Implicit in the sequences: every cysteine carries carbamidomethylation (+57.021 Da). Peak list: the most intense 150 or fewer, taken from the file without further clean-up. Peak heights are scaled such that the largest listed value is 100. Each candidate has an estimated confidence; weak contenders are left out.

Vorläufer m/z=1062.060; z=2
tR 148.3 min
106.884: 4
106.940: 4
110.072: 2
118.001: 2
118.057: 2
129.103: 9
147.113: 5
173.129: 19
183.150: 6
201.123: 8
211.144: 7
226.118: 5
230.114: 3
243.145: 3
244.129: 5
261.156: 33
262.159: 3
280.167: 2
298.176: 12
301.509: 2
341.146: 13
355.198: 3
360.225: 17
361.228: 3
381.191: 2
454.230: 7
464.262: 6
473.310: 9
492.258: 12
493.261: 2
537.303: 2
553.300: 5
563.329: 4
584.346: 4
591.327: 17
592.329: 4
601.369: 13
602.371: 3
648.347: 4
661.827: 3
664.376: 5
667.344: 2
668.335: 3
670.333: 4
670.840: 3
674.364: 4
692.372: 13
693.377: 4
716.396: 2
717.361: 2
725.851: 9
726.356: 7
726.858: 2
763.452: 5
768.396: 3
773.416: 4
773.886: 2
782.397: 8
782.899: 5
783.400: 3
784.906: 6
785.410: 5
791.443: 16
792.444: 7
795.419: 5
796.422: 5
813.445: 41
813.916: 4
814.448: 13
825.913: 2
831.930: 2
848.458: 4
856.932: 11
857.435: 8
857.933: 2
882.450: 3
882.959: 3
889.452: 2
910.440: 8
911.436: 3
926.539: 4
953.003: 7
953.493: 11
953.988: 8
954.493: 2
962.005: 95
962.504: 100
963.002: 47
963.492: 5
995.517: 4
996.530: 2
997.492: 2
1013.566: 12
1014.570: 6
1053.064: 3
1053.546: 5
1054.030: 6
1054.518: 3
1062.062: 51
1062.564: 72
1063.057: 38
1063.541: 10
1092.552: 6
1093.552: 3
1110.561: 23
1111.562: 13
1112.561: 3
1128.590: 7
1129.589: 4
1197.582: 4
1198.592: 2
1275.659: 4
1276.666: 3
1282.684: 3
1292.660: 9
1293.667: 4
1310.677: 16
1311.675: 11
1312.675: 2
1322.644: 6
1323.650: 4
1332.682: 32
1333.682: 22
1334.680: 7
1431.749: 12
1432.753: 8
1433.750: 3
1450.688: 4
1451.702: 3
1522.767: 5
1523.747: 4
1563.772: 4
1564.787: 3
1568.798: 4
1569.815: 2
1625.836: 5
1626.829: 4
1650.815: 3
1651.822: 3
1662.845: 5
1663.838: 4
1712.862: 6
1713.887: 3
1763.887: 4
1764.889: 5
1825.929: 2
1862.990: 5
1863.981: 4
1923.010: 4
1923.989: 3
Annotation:
| m/z | ion |
|---|---|
| 147.113 | y(1) |
| 261.156 | y(2) |
| 360.225 | y(3) |
| 473.310 | y(4) |
| 601.369 | y(5) |
| 716.396 | y(6) |
| 813.445 | y(7) |
| 926.539 | y(8) |
| 1013.566 | y(9) |
| 1128.590 | y(10) |
| 1275.659 | y(11) |
| 1332.682 | y(12) |
| 1431.749 | y(13) |
| 1568.798 | y(14) |
| 784.906 | y(14)(2+) |
| 1625.836 | y(15) |
| 1712.862 | y(16) |
| 856.932 | y(16)(2+) |
| 1825.929 | y(17) |
| 1923.010 | y(18) |
| 962.005 | y(18)(2+) |
| 201.123 | b(2) |
| 298.176 | b(3) |
| 692.372 | b(7) |
| 791.443 | b(8) |
| 848.458 | b(9) |
| 1110.561 | b(11) |
| 1197.582 | b(12) |
| 1310.677 | b(13) |
| 1522.767 | b(15) |
| 1650.815 | b(16) |
| 825.913 | b(16)(2+) |
| 1763.887 | b(17) |
| 882.450 | b(17)(2+) |
| 1862.990 | b(18) |
| 129.103 | y(1)-H2O |
| 243.145 | y(2)-H2O |
| 244.129 | y(2)-NH3 |
| 584.346 | y(5)-NH3 |
| 796.422 | y(7)-NH3 |
| 953.003 | y(18)-H2O(2+) |
| 953.493 | y(18)-NH3(2+) |
| 280.167 | b(3)-H2O |
| 537.303 | b(6)-H2O |
| 674.364 | b(7)-H2O |
| 1092.552 | b(11)-H2O |
| 1292.660 | b(13)-H2O |
| 173.129 | a(2) |
| 664.376 | a(7) |
| 763.452 | a(8) |
| 1282.684 | a(13) |
| 1053.064 | precursor-H2O(2+) |
| 1053.546 | precursor-NH3(2+) |
| 1062.062 | precursor(2+) |
| 183.150 | internal PL-CO |
| 211.144 | internal PL |
| 341.146 | internal PDQ |
| 355.198 | internal PLSG |
| 381.191 | internal SGHV |
| 454.230 | internal LPDQ |
| 492.258 | internal PLSGH |
| 553.300 | internal PDQLV |
| 591.327 | internal PLSGHV |
| 667.344 | internal PDQLVN |
| 110.072 | immonium H |
| 262.159 | y(2) M+1 |
| 361.228 | y(3) M+1 |
| 493.261 | internal PLSGH M+1 |
| 592.329 | internal PLSGHV M+1 |
| 602.371 | y(5) M+1 |
| 693.377 | b(7) M+1 |
| 785.410 | y(14)(2+) M+1 |
| 792.444 | b(8) M+1 |
| 814.448 | y(7) M+1 |
| 857.435 | y(16)(2+) M+1 |
| 857.933 | y(16)(2+) M+2 |
| 882.959 | b(17)(2+) M+1 |
| 953.988 | y(18)-NH3(2+) M+1 |
| 954.493 | y(18)-NH3(2+) M+2 |
| 962.504 | y(18)(2+) M+1 |
| 963.002 | y(18)(2+) M+2 |
| 1014.570 | y(9) M+1 |
| 1062.564 | precursor(2+) M+1 |
| 1063.057 | precursor(2+) M+2 |
| 1093.552 | b(11)-H2O M+1 |
| 1111.562 | b(11) M+1 |
| 1112.561 | b(11) M+2 |
| 1129.589 | y(10) M+1 |
| 1198.592 | b(12) M+1 |
| 1276.666 | y(11) M+1 |
| 1293.667 | b(13)-H2O M+1 |
| 1311.675 | b(13) M+1 |
| 1312.675 | b(13) M+2 |
| 1333.682 | y(12) M+1 |
| 1334.680 | y(12) M+2 |
| 1432.753 | y(13) M+1 |
| 1433.750 | y(13) M+2 |
| 1569.815 | y(14) M+1 |
| 1626.829 | y(15) M+1 |
| 1651.822 | b(16) M+1 |
| 1764.889 | b(17) M+1 |
| 1863.981 | b(18) M+1 |
Match: TVPLSGHVGFDSLPDQLVNK, 0.99
Molecular formula: C95H151N25O30
Share of listed intensity explained: 85%
Precursor neutral mass: 2122.105 Da
Residues the ladder does not order: T1-V2

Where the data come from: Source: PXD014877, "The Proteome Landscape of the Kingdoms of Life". The sample: organism: Gallus gallus; fraction: high-pH fraction 7. Proteins were cut into peptides with trypsin. Mass spectrometer Q Exactive, fragmentation HCD.